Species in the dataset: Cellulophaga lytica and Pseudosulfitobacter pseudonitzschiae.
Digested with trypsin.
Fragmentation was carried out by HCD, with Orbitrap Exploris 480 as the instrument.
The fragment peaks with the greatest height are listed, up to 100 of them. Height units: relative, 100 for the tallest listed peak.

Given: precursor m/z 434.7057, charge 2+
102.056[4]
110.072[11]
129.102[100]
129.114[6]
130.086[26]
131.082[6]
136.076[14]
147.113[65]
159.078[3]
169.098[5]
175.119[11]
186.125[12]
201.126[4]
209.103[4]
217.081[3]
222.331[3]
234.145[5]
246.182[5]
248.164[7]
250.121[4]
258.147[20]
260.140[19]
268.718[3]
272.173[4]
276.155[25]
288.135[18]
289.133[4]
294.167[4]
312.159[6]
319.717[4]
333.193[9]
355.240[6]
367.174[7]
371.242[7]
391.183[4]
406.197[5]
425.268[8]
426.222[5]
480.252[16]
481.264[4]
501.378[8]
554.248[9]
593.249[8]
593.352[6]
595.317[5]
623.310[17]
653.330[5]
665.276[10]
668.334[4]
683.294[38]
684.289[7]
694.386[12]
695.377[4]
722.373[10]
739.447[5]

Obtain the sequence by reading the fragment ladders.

Converting the precursor at m/z 434.7057 (2+) to neutral mass gives 867.397 Da.

In the y series, reading runs from the C-terminus and begins at water plus a proton (19.018):
y1 147.113: +128.095 = K
y2 276.155: +129.042 = E
y3 391.183: +115.028 = D
y4 554.248: +163.065 = Y
y5 683.294: +129.046 = E
Delta mass, final y ion to intact peptide (MH+): 185.11 = a gap consistent with G + K

From the N-terminus, the b series, with one proton (1.007) as its origin:
b2 186.125: +185.118 = a gap consistent with G + K
b(n) 593.249: +407.124 = a stretch of undetermined residues
Beyond the last b ion, up to the whole peptide (MH+, less water): 257.14 = a gap consistent with E + K, or R + T

These singly charged ions give only part of the sequence: [185.118]EYDEK.

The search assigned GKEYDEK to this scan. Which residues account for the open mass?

Gap 185.118 -> GK (185.116)
Total: 867.397 Da calculated, 867.397 Da from the precursor.

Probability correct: 0.99
Ion assignments: 102.06 [immonium E]; 129.10 [y1-18]; 130.09 [y1-17]; 136.08 [immonium Y]; 147.11 [y1]; 169.10 [b2-17]; 186.13 [b2]; 258.15 [y2-18]; 276.16 [y2]; 391.18 [y3]; 406.20 [y6^2]; 554.25 [y4]; 593.25 [b5]; 665.28 [y5-18]; 683.29 [y5]